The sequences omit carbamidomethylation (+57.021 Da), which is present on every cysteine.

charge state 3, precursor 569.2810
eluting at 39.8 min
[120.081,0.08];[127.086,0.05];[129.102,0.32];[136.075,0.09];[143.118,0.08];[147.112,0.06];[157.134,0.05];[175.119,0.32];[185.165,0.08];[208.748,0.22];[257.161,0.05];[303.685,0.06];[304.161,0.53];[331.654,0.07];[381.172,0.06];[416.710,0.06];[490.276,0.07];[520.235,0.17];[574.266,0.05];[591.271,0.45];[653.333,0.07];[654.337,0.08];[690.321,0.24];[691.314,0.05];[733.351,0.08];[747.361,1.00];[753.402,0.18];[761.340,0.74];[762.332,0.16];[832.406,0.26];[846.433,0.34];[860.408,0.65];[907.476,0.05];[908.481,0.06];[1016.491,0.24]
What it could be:
1. ERCPFAVVGVATDER	0.99
Monoisotopic mass: 1704.8254 Da
Intensity explained: 64%
Cleavages seen: 8 of 14
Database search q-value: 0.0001
Neutral mass: 1704.821 Da
Order not fixed by the main ion series: E1-A6, T12-D13
Peaks accounted for:
175.119: y1+
304.161: y2+
520.235: y4+
591.271: y5+
747.361: y7+
846.433: y8+
761.340: b6+
381.172: b6++
860.408: b7+
1016.491: b9+
120.081: F immonium

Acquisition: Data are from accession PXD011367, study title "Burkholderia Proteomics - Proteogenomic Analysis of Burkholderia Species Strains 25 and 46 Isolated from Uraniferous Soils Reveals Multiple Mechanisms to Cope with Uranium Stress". Origin (species): Burkholderia sp. H5.7(2011). Recorded for this sample: strain: SRS-46; genome: SAMN08567954; material: cells; treatment: untreated (no uranium); dose: 0 µM uranium; time: 1 day; medium: 4 M medium with 0.04% yeast extract. Protein digestion was performed with trypsin. Instrument | Q Exactive.